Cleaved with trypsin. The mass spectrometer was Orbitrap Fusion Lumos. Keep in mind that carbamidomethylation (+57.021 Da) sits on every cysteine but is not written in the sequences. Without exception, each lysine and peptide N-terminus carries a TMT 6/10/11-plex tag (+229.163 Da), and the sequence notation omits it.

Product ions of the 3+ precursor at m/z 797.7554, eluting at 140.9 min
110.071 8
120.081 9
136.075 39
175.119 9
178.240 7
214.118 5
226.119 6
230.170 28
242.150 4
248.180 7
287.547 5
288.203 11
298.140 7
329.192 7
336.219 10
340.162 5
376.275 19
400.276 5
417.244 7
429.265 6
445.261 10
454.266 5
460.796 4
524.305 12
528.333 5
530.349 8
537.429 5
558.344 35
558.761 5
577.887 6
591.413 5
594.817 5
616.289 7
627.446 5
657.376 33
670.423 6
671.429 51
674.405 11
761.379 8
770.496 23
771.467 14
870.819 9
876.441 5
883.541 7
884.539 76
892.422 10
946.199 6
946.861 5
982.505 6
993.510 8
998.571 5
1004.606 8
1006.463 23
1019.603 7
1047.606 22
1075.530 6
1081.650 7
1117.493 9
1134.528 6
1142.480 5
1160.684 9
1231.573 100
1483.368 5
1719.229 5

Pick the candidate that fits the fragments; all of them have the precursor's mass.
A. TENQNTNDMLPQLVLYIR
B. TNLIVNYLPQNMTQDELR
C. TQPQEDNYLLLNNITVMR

B, sequence TNLIVNYLPQNMTQDELR. Matches among the b and y ions: 2 for A, 16 for B and 1 for C.

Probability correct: 0.99
Fragment assignments: 175.119 y1 +R, 288.203 y2 +L, 417.244 y3 +E, 761.379 y6 +TQD, 892.422 y7 +M, 1006.463 y8 +N, 1134.528 y9 +Q, 1231.573 y10 +P, 616.289 y10++, 445.261 b2 +TN, 558.344 b3 +L, 671.429 b4 +I, 770.496 b5 +V, 884.539 b6 +N, 1047.606 b7 +Y, 1160.684 b8 +L, 1117.493 y9-NH3, 558.761 y9-H2O++, 530.349 a3, 1019.603 a7, 214.118 VN internal, 226.119 PQ internal, 340.162 PQN internal, 136.075 Y immonium, 230.170 tag ion